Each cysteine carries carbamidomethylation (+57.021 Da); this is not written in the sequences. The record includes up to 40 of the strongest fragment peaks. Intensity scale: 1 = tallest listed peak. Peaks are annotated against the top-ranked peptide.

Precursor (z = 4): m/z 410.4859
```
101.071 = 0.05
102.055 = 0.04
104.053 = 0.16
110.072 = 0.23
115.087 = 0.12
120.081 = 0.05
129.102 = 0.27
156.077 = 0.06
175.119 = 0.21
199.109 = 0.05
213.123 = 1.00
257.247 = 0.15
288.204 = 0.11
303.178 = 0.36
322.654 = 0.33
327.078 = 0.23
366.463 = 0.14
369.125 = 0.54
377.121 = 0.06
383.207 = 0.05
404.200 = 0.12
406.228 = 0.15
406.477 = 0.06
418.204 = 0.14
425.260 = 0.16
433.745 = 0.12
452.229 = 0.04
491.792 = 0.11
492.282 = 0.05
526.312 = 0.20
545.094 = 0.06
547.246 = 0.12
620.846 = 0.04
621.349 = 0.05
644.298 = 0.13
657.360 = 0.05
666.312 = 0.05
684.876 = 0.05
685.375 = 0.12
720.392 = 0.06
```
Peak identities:
- y_1 +R, 175.119
- y_2 +L, 288.204
- y_3 +H, 425.260
- y_4 +T, 526.312
- y_5 +M, 657.360
- y_10^2, 620.846
- y_11^2 +Q, 684.876
- y_12^2 +A, 720.392
- b_9^2, 491.792
- b_8-NH3^2, 433.745
- prec-NH3^4, 406.228
- Q immonium, 101.071
- M immonium, 104.053
- H immonium, 110.072
- prec-NH3^4 M+1, 406.477
- y_10^2 M+1, 621.349
Proposed sequence: KAAQIRSQVMTHLR
Probability: 99%
Not ruled out: none found
Modified residues: none
Precursor error: -0.2 ppm
Explained intensity: 30%
Cleavages seen: 8 of 13
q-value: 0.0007
Protein's organism: Mus musculus

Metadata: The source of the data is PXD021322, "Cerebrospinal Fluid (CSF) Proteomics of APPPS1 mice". Species of origin: Mus musculus. 5 µL CSF denatured in urea/thiourea, reduced with DTT, alkylated with IAA, digested with LysC and trypsin, desalted on C18 StageTips; label-free 270 min nanoLC on 50 cm PepMap C18, Q Exactive top-10 DDA, two technical replicates. Conditions of this sample: material: cerebrospinal fluid; time: adult. The protein sample was treated with trypsin for digestion. Acquired on Q Exactive with HCD.